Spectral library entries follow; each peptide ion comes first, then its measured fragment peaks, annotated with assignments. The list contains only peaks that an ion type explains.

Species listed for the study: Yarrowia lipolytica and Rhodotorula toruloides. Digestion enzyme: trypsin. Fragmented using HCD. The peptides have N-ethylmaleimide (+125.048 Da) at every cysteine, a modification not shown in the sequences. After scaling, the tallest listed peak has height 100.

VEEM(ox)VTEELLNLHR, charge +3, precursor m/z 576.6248
110.0703 37.95 Imm-H
175.1180 45.50 y1
201.1225 100.00 a2
228.1349 11.81 int. LN
229.1175 75.70 b2
277.0852 25.67 int. EM(ox)
312.1764 30.90 y2
388.1171 25.75 int. EEM(ox)-H2O
406.1262 12.63 int. EEM(ox)
425.2609 32.82 y3
512.2747 15.53 y8^2
539.3055 94.75 y4
562.8063 53.56 y9^2
612.3434 51.78 y10^2
652.3912 79.16 y5
685.8615 37.49 y11^2
718.3829 26.56 y12-CH4SO^2
741.3736 35.11 y12-H2O^2
750.3800 77.72 y12^2
765.4728 38.45 y6
805.8871 18.54 y13-H2O^2
806.4014 15.72 y13-NH3^2
814.9048 50.67 y13^2
894.5168 44.66 y7
963.4037 16.37 b8
1023.5601 41.41 y8
1124.6085 85.95 y9
1223.6716 25.24 y10
Probability correct: 99%

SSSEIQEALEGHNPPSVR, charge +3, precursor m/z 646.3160
147.0759 12.33 a2
157.0598 13.79 b2-H2O
175.0709 19.37 b2
175.1185 12.76 y1
212.1013 10.19 int. NP
217.0802 12.71 int. SE
244.0914 17.03 b3-H2O
373.1394 13.04 b4-H2O
391.1454 9.67 b4
553.2914 13.96 y10^2
555.3232 100.00 y5
588.8107 20.60 y11^2
589.3114 23.00 y11^2 isotope
653.3323 33.36 y12^2
669.3677 34.12 y6
708.3550 24.86 y13-H2O^2
708.8454 51.69 y13-NH3^2
717.3629 37.91 y13^2
773.9030 30.79 y14^2
863.4512 31.53 y8
881.9385 21.51 y16^2
992.4843 30.55 y9
1105.5750 18.51 y10
1176.6151 16.88 y11
Probability correct: 99%

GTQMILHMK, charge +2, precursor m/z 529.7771
110.0703 4.04 Imm-H
129.1012 5.61 y1-H2O
130.0852 4.88 y1-NH3
131.0804 17.41 a2
141.0647 23.83 b2-H2O
147.1115 14.12 y1
159.0752 17.45 b2
212.1020 2.62 int. TQ-H2O
230.1119 4.40 int. TQ
251.1489 4.97 int. LH
260.1051 2.92 int. QM
269.1230 26.49 b3-H2O
270.1076 2.19 b3-NH3
278.1520 25.67 y2
287.1336 19.12 b3
364.2331 5.43 int. ILH
382.1923 5.64 int. LHM
397.2012 2.57 y3-H2O
415.2112 36.63 y3
418.1743 14.58 b4
442.2294 57.01 y7-NH3^2
450.7420 25.24 y7^2
492.2620 2.19 y8-H2O^2
495.2732 8.29 int. MILH
501.2660 13.16 y8^2
513.2468 3.51 b5-H2O
520.7718 48.96 precursor-H2O^2
521.2672 4.99 precursor-NH3^2
641.3793 58.79 y5
644.3420 5.40 b6
753.4064 3.13 a7
763.3876 2.20 b7-H2O
772.4192 100.00 y6
781.3994 10.35 b7
883.4509 29.34 y7-NH3
900.4771 39.60 y7
912.4417 8.78 b8
Probability correct: 99%

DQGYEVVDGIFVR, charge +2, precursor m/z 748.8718
120.0800 14.91 Imm-F
136.0752 20.63 Imm-Y
171.1483 25.45 int. VV-CO
175.1179 23.60 y1
199.1438 15.50 int. VV
227.0664 20.02 b2-NH3
244.0923 75.45 b2
284.0850 10.65 b3-NH3
301.1143 46.75 b3
421.2595 18.37 y3
436.1835 13.28 a4
464.1728 16.61 b4
591.3611 44.94 y5
593.2156 14.14 b5
706.3905 54.25 y6
805.4590 94.94 y7
904.5302 85.08 y8
1033.5758 99.55 y9
1196.6348 37.23 y10
1253.6570 100.00 y11
Probability correct: 99%